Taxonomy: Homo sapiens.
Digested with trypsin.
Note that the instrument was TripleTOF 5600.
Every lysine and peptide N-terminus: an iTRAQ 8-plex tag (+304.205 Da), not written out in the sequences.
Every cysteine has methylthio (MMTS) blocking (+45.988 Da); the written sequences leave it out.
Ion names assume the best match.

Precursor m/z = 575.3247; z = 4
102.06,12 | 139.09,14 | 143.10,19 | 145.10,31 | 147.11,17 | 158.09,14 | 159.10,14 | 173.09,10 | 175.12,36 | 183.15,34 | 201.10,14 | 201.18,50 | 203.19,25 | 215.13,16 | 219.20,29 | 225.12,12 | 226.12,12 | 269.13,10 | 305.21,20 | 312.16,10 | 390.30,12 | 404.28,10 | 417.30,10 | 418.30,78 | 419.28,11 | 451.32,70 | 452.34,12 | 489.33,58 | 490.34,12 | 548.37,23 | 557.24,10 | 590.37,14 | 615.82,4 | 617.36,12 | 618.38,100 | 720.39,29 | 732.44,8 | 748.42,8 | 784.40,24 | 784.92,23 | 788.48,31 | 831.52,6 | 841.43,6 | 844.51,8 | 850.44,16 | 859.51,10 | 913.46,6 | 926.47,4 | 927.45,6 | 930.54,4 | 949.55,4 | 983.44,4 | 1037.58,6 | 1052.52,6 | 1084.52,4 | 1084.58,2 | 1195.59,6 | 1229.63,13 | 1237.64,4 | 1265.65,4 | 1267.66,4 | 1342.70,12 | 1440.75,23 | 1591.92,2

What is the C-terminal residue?
That is arginine (R).

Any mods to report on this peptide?
The answer is no.

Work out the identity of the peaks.
175.12 -> y1, 1229.63 -> y10, 1342.70 -> y11, 720.39 -> y12++, 784.40 -> y14++, 418.30 -> b1, 489.33 -> b2, 618.38 -> b3, 788.48 -> b5, 859.51 -> b6, 158.09 -> y1-NH3, 913.46 -> y7-NH3, 1084.52 -> y9-NH3, 390.30 -> a1, 831.52 -> a6

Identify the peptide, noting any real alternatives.
LAEIGAPIQGNREELVER (very strong)

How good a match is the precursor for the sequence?
The theoretical m/z is 575.3234, which gives an error of +2.2 ppm.